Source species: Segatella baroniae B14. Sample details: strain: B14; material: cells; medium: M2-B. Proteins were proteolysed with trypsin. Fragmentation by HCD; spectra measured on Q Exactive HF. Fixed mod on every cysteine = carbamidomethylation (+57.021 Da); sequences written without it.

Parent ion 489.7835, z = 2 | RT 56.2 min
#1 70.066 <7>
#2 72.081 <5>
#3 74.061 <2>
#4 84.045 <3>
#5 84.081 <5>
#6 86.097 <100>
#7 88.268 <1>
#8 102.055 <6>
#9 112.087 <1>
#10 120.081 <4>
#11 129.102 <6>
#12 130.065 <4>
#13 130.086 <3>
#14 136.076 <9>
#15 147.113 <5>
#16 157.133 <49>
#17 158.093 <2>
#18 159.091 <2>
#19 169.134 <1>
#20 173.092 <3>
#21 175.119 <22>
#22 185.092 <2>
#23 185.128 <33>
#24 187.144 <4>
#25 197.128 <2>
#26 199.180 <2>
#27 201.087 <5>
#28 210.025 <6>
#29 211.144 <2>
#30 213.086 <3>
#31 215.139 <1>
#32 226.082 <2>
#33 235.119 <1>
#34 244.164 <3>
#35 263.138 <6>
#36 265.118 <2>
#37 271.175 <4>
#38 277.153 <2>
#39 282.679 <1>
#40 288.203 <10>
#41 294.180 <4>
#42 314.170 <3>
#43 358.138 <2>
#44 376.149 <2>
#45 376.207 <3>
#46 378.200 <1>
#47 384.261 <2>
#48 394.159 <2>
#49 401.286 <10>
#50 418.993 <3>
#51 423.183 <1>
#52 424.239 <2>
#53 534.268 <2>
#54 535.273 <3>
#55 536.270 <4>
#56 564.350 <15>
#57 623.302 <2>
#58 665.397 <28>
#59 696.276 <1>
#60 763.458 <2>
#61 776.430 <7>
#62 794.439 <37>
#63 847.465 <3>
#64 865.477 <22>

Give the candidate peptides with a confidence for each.
LAETYLLR
Match probability: 0.99
Next best: none found

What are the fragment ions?
86.10 = L/I immonium | 157.13 = a2 | 794.44 = y6 | 185.13 = b2 | 665.40 = y5 | 865.48 = y7 | 175.12 = y1 | 564.35 = y4 | 288.20 = y2 | 401.29 = y3 | 136.08 = Y immonium | 776.43 = y6-H2O | 102.06 = E immonium | 201.09 = internal-AE | 271.18 = y2-NH3 | 84.05 = E-H2O immonium | 847.47 = y7-H2O | 173.09 = internal-AE-CO | 314.17 = b3 | 384.26 = y3-NH3 | 265.12 = internal-TY | 394.16 = internal-ETY | 376.15 = internal-ETY-H2O | 74.06 = T immonium | 158.09 = y1-NH3 | 277.15 = internal-YL | 424.24 = y7-H2O++ | 282.68 = y4++ | 378.20 = internal-TYL | 112.09 = R-NH3 immonium

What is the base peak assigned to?
At m/z 86.097: L/I immonium, corresponding to the immonium ion of leucine or isoleucine.

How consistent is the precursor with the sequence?
Error -2.2 ppm vs. calculated m/z 489.7846.